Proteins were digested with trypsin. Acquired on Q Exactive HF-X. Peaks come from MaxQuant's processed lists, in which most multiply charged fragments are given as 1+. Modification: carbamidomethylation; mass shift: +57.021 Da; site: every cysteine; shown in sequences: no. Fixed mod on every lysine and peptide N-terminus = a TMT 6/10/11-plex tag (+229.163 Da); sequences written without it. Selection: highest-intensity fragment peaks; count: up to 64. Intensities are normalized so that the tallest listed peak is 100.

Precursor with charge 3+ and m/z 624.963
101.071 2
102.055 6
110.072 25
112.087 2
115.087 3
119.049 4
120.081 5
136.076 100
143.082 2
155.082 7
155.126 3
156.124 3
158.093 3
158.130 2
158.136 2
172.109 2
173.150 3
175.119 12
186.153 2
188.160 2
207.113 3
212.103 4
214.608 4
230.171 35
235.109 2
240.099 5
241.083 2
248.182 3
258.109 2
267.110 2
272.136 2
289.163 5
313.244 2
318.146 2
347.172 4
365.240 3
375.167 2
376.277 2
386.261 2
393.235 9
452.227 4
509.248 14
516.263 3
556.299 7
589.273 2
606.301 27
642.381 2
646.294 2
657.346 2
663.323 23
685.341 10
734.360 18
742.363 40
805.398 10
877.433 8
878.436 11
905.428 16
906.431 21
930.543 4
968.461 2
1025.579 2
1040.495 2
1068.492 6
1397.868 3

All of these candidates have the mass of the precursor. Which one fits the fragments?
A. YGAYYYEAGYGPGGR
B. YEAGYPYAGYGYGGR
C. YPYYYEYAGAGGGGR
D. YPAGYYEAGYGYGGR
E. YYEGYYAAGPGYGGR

YYEGYYAAGPGYGGR, labeled E. b and y ions matched in the spectrum: 6 for A, 5 for B, 3 for C, 5 for D and 15 for E.

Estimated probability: 0.99
Assignments: E immonium 102.055; R-NH3 immonium 112.087; AA-CO internal 115.087; Y immonium 136.076; AA internal 143.082; GP internal 155.082; y1-NH3 158.093; y1 175.119; YA-CO internal 207.113; GPG internal 212.103; intact tag 230.171; YA internal 235.109; y3-NH3 272.136; y3 289.163; PGY internal 318.146; a1 365.240; GPGY internal 375.167; b1 393.235; y4 452.227; y5 509.248; b2 556.299; y6-NH3 589.273; y6 606.301; y7-NH3 646.294; a3 657.346; y7 663.323; b3 685.341; y8 734.360; b4 742.363; y9 805.398; a5 877.433; b5 905.428; y10 968.461; a6 1040.495; b6 1068.492